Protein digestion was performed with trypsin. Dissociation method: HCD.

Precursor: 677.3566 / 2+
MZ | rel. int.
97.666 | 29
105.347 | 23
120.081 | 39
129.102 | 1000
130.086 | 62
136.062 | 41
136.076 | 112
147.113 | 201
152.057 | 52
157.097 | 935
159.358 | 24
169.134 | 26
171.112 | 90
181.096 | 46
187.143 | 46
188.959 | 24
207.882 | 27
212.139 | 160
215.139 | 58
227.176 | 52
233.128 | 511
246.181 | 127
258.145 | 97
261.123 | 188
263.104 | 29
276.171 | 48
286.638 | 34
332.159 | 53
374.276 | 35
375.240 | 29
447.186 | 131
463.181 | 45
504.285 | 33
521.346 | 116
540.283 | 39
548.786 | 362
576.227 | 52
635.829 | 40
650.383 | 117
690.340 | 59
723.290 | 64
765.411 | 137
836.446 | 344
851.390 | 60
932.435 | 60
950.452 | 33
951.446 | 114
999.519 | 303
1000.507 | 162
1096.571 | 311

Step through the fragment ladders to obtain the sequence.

Precursor m/z = 677.3566, charge = 2+, neutral mass = 1352.699 Da.

The y series goes from the C-terminus, and its starting value is water plus a proton (19.018):
y1 147.113: +128.095 = K
y2 246.181: +99.068 = V
y3 374.276: +128.095 = K
y4 521.346: +147.070 = F
y5 650.383: +129.037 = E
y6 765.411: +115.028 = D
y7 836.446: +71.035 = A
y8 999.519: +163.073 = Y
y9 1096.571: +97.052 = P
Difference between MH+ and the last y ion: 257.13 = a mass that would fit A + W, or E + K, or R + T

b series from the N-terminal end, starting value H+ (1.007):
b? 157.097: +156.090 = a mass that would fit R, or G + V
b? 258.145: +101.048 = T

From these steps alone: [gap 156.090]TPYADEFKVK.

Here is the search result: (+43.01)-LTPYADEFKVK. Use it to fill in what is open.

156.090 Da is (+43.01)-L, whose residues add up to 156.090.
The whole peptide comes to 1352.698 Da, against 1352.699 measured.

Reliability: 0.99
Ion assignments: F immonium (120.08); a1 (129.10); y1-NH3 (130.09); Y immonium (136.08); y1 (147.11); b1 (157.10); int PY-CO (233.13); y2 (246.18); b2 (258.15); int PY (261.12); int FK (276.17); int PYA (332.16); y3 (374.28); int FKV (375.24); int PYAD (447.19); int ADEF (463.18); int EFKV (504.29); y4 (521.35); y9-NH3^2 (540.28); y9^2 (548.79); int PYADE (576.23); y5 (650.38); y6 (765.41); y7 (836.45); y8 (999.52); y9 (1096.57)